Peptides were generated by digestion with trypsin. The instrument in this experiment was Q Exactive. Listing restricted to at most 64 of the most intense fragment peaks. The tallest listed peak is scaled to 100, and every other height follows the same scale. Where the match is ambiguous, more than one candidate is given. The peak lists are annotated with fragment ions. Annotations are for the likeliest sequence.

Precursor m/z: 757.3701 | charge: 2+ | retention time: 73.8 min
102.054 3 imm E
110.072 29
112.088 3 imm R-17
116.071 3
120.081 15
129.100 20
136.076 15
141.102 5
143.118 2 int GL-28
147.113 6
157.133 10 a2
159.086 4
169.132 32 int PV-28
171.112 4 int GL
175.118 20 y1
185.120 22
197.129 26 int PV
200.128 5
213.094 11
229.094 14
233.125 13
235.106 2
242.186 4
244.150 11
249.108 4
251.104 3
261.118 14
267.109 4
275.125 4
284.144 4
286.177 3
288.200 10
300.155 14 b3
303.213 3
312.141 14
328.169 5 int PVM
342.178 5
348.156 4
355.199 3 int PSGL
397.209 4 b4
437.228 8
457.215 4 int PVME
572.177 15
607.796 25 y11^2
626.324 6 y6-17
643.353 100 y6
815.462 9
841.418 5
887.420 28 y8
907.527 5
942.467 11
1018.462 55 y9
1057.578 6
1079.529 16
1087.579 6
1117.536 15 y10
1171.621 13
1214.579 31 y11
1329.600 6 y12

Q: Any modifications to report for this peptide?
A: No modification to report.

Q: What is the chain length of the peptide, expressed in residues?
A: Peptide length = 14 residues.

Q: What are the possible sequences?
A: IADPVMEDPSGLNR 99%

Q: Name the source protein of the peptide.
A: Exportin-5 (XPO5, F1NBL6), residues 706 to 719.

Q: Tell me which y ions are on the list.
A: y1, y6, y8, y9, y10, y11 and y12.